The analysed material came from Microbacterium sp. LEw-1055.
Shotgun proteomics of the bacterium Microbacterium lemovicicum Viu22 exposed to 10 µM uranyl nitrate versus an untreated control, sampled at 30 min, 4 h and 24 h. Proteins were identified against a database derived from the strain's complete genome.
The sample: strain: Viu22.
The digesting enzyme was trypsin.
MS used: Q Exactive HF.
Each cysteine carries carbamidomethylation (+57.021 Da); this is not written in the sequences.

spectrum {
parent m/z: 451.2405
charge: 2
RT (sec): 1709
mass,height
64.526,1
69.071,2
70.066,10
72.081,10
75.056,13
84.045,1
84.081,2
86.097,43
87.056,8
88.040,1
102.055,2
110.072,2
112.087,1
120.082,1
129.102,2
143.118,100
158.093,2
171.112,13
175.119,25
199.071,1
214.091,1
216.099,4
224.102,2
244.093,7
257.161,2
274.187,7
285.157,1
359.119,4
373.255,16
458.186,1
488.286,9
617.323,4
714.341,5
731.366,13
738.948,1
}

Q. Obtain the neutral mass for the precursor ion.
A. Neutral mass = 2 × (m/z − 1.00728) = 900.466 Da.

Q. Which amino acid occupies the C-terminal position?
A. Arginine (R)

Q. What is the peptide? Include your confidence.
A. GINEDVVR (confidence 99%)

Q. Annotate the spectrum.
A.
175.119  y(1)
274.187  y(2)
373.255  y(3)
488.286  y(4)
617.323  y(5)
731.366  y(6)
171.112  b(2)
285.157  b(3)
158.093  y(1)-NH3
714.341  y(6)-NH3
143.118  a(2)
257.161  a(3)
216.099  internal NE-CO
244.093  internal NE
359.119  internal NED
458.186  internal NEDV
72.081  V immonium
84.045  E-H2O immonium
86.097  L/I immonium
87.056  N immonium
88.040  D immonium
102.055  E immonium
112.087  R-NH3 immonium

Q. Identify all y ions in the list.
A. y1, y2, y3, y4, y5 and y6.